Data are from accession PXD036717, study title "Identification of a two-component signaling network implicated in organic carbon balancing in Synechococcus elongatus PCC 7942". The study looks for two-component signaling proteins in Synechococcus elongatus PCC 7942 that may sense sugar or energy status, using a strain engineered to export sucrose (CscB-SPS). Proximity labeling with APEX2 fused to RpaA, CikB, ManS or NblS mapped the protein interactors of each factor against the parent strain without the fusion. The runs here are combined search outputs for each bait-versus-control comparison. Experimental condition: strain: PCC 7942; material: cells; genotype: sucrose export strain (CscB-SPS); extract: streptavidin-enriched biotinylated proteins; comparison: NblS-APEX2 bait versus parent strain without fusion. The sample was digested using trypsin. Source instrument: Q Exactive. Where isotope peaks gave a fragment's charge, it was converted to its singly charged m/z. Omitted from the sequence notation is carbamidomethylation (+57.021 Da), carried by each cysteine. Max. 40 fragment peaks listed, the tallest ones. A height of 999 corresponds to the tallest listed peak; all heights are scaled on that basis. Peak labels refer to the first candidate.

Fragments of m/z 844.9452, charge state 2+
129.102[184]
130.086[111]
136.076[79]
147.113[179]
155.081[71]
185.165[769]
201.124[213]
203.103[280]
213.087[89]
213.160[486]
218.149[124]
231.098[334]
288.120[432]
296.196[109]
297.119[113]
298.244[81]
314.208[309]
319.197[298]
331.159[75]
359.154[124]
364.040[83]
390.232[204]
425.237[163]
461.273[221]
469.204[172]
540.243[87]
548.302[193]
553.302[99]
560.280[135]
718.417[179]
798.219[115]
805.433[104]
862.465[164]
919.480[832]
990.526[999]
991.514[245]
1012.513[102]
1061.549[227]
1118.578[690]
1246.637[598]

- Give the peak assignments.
  m/z 129.102: y1-H2O
m/z 130.086: y1-NH3
m/z 147.113: y1
m/z 185.165: a2
m/z 201.124: y2-NH3
m/z 203.103: internal-TE-CO
m/z 213.087: internal-TE-H2O
m/z 213.160: b2
m/z 218.149: y2
m/z 231.098: internal-TE
m/z 288.120: internal-TEG
m/z 296.196: b3-H2O
m/z 314.208: b3
m/z 319.197: y3
m/z 331.159: internal-SAAT
m/z 359.154: internal-TEGA
m/z 390.232: y4
m/z 425.237: b4-H2O
m/z 461.273: y5
m/z 548.302: y6
m/z 553.302: b6-H2O
m/z 718.417: y8
m/z 805.433: y9
m/z 862.465: y10
m/z 919.480: y11
m/z 990.526: y12
m/z 1061.549: y13
m/z 1118.578: y14
m/z 1246.637: y16

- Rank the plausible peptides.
  1. LVTEGAGAAGGSGLSAATAK: 99%

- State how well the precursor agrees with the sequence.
  Theoretical m/z = 844.9443, thus error = +1.0 ppm.

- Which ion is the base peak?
  m/z 990.526 is labelled y12, which refers to the last 12 residues (AGGSGLSAATAK), charge 1+.

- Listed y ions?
  y1, y2, y3, y4, y5, y6, y8, y9, y10, y11, y12, y13, y14 and y16.